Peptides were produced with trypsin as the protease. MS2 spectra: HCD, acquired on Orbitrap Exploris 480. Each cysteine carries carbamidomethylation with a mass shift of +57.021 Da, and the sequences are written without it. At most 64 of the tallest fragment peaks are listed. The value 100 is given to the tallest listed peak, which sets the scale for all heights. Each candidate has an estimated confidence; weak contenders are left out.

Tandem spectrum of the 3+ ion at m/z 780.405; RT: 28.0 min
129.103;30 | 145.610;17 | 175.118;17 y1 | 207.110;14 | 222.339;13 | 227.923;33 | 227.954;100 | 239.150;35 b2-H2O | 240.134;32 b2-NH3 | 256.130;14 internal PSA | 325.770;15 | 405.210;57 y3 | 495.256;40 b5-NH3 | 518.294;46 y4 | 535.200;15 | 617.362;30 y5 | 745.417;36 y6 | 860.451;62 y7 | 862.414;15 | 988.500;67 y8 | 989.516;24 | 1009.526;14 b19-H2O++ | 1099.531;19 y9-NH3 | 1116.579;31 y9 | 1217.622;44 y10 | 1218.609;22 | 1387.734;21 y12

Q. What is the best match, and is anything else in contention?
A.
- QKPSAPQSQGLTQQDQVITER, probability 0.99

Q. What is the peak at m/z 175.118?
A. Assignment for m/z 175.118: y1, i.e. the last residue (R), charge 1+.

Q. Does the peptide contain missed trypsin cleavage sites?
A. Count: 0.